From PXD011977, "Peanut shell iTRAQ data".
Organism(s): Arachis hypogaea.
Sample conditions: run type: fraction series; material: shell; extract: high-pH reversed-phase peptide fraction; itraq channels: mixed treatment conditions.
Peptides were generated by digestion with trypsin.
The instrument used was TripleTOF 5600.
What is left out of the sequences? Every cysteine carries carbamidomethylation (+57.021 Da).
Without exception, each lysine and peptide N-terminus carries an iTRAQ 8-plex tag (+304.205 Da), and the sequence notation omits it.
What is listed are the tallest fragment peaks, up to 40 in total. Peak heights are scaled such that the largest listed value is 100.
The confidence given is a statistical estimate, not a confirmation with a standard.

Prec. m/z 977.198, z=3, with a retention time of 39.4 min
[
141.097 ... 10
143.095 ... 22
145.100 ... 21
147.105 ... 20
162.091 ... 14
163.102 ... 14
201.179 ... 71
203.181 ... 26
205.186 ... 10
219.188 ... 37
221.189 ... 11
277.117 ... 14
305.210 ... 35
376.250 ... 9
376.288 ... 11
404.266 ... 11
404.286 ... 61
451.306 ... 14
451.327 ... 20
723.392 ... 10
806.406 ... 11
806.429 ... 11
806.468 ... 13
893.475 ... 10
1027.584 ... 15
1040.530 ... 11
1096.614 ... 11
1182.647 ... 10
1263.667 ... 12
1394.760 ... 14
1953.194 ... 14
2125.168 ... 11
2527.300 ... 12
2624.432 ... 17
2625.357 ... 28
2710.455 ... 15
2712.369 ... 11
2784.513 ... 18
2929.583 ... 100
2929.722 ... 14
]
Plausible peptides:
  VGTEDSFFEMVSLRPGGTYTK (confidence 0.90)
Calculated mass: 2928.5153 Da
Explained intensity: 16%
Bond coverage: 5 of 20
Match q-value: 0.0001
Residues the ladder does not order: G2-D5, S6-F7, F8-R14, P15-T20
Fragment matches:
m/z 451.327: y1
m/z 1027.584: y7
m/z 404.286: b1
m/z 806.429: b5
m/z 1040.530: b7
m/z 376.288: a1